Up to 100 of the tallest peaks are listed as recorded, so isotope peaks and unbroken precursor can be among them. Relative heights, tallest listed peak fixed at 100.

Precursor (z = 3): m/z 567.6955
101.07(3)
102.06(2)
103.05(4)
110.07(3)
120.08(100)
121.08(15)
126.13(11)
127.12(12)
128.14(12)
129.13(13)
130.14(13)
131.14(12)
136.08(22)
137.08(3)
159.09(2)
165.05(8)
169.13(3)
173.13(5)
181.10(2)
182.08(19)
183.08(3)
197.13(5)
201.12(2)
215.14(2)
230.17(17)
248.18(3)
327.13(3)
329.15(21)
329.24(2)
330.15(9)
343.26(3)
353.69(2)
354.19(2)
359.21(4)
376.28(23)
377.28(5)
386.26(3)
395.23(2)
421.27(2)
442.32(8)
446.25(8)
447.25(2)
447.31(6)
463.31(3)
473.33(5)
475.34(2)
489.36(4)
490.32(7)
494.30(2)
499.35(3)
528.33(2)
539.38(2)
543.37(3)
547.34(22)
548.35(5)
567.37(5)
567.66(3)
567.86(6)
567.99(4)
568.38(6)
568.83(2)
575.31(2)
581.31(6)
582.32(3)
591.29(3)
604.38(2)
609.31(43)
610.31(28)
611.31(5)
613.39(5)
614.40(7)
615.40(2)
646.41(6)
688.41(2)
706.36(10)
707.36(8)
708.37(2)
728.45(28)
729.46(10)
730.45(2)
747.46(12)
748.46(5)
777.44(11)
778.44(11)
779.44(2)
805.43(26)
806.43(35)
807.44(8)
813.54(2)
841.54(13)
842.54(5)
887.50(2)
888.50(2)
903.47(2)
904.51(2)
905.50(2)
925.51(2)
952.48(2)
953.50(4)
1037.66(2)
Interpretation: [TMT6plex]-LVTANIITVGNK[TMT6plex] [almost certain, 99%]
Bond coverage: 11 of 11; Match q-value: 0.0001; Protein's organism: Rattus norvegicus
Peak annotations:
376.28  y1
490.32  y2
547.34  y3
646.41  y4
747.46  y5
343.26  b1
442.32  b2
543.37  b3
614.40  b4
728.45  b5
841.54  b6
1037.66  b8-H2O
813.54  a6
230.17  whole tag
126.13  reporter ion
127.12  reporter ion
128.14  reporter ion
129.13  reporter ion
130.14  reporter ion
131.14  reporter ion
377.28  y1 iso1
548.35  y3 iso1
729.46  b5 iso1
730.45  b5 iso2
748.46  y5 iso1
842.54  b6 iso1

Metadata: Origin (species): Rattus norvegicus. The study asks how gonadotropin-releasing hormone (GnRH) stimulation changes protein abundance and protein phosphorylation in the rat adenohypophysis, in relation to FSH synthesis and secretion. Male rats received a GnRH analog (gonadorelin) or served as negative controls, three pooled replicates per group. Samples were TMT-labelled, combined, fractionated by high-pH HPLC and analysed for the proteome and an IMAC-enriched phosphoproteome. The sample: material: adenohypophysis; multiplexed conditions: negative control and GnRH (gonadorelin) treated. The peptides result from digestion with trypsin. Instrument = Q Exactive HF; fragmentation = HCD.